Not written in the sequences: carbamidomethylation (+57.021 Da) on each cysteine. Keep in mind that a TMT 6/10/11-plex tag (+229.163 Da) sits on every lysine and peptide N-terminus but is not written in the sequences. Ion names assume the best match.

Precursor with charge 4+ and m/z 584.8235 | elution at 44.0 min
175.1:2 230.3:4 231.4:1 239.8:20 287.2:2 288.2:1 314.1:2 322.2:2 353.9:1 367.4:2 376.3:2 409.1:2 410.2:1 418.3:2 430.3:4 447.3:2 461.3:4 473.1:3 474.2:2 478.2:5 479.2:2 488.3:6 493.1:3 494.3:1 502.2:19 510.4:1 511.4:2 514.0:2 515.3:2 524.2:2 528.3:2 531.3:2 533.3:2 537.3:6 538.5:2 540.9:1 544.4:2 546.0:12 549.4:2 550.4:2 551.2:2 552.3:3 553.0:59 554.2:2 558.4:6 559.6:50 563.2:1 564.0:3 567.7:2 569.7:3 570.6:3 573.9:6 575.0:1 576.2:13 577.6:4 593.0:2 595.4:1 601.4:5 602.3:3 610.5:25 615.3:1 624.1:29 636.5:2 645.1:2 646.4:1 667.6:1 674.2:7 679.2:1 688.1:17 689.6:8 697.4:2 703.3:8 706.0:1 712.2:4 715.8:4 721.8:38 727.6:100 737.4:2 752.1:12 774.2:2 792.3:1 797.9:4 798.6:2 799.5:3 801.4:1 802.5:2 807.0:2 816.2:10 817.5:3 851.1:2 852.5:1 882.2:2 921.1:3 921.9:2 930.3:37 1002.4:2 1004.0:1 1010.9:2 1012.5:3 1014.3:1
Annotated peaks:
y1 +R	175.1
y3 +FR	478.2
y3^2	239.8
y8^2	546.0
y9^2 +E	610.5
b2 +SL	430.3
b3 +Q	558.4
b5^2 +SK	502.2
b6^2 +D	559.6
b7^2 +E	624.1
b8^2 +Q	688.1
b9^2 +Q	752.1
b10^2 +Q	816.2
b12^2 +LD	930.3
b14^3 +FR	721.8
y3-NH3	461.3
y4-NH3	576.2
y6-NH3	817.5
y3 iso1	479.2
Candidate: SLQSKDEQQQLDFRR
Probability: 99%
PTMs: only the fixed ones | Precursor mass error: -0.0 ppm | Bonds covered: 10 of 14 | Protein match: Inactive tyrosine-protein kinase 7 (PTK7, Q13308) | Organism: Homo sapiens | Observed mass: 2335.265 Da

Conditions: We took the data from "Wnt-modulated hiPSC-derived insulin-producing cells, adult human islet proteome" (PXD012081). Organism(s): Homo sapiens. Recorded for this sample: run type: fraction series; material: hiPSC-derived pancreatic endocrine cells and adult pancreatic islets (mixed in TMT pool); extract: basic pH reversed-phase peptide fraction. The digestion used trypsin. Peptides were fragmented with CID and the spectra were recorded on Orbitrap Fusion. The fragment scans are low resolution (about ±0.5 m/z).